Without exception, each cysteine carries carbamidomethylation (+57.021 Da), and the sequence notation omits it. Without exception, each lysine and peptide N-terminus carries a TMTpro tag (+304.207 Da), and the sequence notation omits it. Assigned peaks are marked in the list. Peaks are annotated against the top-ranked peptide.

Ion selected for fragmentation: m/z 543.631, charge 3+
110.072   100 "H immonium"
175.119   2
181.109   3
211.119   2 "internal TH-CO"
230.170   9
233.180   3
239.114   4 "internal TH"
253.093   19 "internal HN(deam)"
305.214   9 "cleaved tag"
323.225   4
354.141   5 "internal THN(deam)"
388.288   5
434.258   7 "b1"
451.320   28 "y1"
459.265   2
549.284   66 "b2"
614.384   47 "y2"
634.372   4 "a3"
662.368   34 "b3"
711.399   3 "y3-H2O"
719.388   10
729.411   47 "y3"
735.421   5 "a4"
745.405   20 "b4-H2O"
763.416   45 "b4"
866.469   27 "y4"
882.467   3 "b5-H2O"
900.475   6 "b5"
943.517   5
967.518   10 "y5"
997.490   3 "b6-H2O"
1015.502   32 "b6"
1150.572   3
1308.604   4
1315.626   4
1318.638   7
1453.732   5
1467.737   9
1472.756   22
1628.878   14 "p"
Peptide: EDITHN(deam)YK [99%]
Mods: deamidation on N6 | Formula: C60[13C]14H115N13[15N]4O23 | Matched intensity: 85% | Bonds covered: 7 of 7 | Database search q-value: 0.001 | From protein: Protein-glutamine gamma-glutamyltransferase 2 (TGM2, A0A9F3QUC0) | Measured neutral mass: 1627.871 Da

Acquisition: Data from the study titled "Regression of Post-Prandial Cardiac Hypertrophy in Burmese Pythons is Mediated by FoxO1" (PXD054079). Source species: Python bivittatus. Experimental condition: material: heart ventricle tissue; mixed: pooled feeding timepoints (TMT multiplex). Proteins were proteolysed with trypsin. What were the spectra measured on? Q Exactive HF-X. Where isotope peaks gave a fragment's charge, it was converted to its singly charged m/z.